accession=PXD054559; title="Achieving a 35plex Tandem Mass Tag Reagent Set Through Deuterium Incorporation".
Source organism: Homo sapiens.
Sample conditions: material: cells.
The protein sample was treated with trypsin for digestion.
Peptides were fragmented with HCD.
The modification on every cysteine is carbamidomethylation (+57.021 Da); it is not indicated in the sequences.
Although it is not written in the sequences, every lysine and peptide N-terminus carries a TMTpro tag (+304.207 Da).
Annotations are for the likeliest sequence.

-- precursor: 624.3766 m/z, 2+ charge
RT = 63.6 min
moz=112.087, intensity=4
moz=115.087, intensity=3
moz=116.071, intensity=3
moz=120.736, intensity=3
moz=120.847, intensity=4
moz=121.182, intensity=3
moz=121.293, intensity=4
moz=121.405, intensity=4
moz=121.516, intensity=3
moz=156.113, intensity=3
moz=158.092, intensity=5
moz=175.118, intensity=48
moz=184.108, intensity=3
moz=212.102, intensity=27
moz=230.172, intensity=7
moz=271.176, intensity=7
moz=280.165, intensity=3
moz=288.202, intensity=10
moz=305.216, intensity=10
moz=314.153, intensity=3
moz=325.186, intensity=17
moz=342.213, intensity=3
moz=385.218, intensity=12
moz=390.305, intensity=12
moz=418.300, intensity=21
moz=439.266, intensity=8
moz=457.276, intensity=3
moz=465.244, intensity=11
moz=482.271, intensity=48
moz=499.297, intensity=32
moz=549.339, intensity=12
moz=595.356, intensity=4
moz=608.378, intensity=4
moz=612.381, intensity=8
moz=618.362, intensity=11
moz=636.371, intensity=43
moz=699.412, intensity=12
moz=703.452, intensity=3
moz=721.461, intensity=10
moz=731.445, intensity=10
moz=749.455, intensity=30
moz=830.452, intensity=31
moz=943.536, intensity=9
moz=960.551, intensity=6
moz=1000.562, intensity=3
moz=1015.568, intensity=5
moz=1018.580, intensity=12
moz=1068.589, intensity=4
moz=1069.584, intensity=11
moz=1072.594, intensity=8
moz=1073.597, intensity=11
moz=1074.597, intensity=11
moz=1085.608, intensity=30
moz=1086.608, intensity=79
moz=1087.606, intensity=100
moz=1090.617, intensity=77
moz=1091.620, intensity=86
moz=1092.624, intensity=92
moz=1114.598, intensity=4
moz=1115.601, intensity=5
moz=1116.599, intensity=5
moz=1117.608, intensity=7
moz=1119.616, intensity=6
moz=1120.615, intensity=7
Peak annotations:
m/z 175.12: y1 +R
m/z 288.20: y2 +L
m/z 499.30: y4 +PN
m/z 612.38: y5 +I
m/z 699.41: y6 +S
m/z 830.45: y7 +M
m/z 418.30: b1 +I
m/z 549.34: b2 +M
m/z 636.37: b3 +S
m/z 749.46: b4 +I
m/z 960.55: b6 +PN
m/z 158.09: y1-NH3
m/z 271.18: y2-NH3
m/z 385.22: y3-NH3
m/z 482.27: y4-NH3
m/z 595.36: y5-NH3
m/z 618.36: b3-H2O
m/z 731.45: b4-H2O
m/z 390.31: a1
m/z 608.38: a3
m/z 721.46: a4
m/z 325.19: int IPN
m/z 112.09: R-NH3 immonium
m/z 305.22: tag ion
Top candidate: IMSIPNLR (confidence 0.99)
Modified residues: only the fixed ones | Calculated monoisotopic mass: 1246.7392 Da | Mass error: -0.5 ppm | Share of listed intensity explained: 38% | Bond coverage: 6 of 7 | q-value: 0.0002 | Protein match: Dynactin subunit 4 (DCTN4, Q9UJW0) | Precursor neutral mass: 1246.739 Da